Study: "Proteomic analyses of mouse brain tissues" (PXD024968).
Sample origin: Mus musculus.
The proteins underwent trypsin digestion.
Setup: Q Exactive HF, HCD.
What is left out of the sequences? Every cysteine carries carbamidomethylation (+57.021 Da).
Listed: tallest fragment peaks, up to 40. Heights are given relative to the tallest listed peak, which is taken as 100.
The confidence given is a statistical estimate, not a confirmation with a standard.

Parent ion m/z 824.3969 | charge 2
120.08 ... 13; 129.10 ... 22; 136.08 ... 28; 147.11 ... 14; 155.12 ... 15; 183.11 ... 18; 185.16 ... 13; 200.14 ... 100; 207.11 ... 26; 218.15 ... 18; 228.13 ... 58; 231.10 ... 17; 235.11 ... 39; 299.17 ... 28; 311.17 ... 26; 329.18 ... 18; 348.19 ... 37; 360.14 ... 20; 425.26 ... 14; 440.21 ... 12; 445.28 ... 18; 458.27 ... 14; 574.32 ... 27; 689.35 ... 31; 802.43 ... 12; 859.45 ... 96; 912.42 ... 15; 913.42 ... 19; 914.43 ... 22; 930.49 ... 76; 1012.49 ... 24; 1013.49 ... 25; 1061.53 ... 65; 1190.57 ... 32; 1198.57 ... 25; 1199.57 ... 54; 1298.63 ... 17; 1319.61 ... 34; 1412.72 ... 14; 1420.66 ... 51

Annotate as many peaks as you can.
y1 +K (147.11), y2 +A (218.15), y4 +NI (445.28), y5 +E (574.32), y6 +D (689.35), y7 +L (802.43), y8 +G (859.45), y9 +A (930.49), y10 +M (1061.53), y11 +E (1190.57), y12 +E (1319.61), y13 +T (1420.66), b2 +NL (228.13), b3 +T (329.18), y1-H2O (129.10), b3-H2O (311.17), b4-H2O (440.21), a2 (200.14), TE internal (231.10), NIA internal (299.17), TEE internal (360.14)

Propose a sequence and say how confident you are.
* NLTEEMAGLDENIAK: secure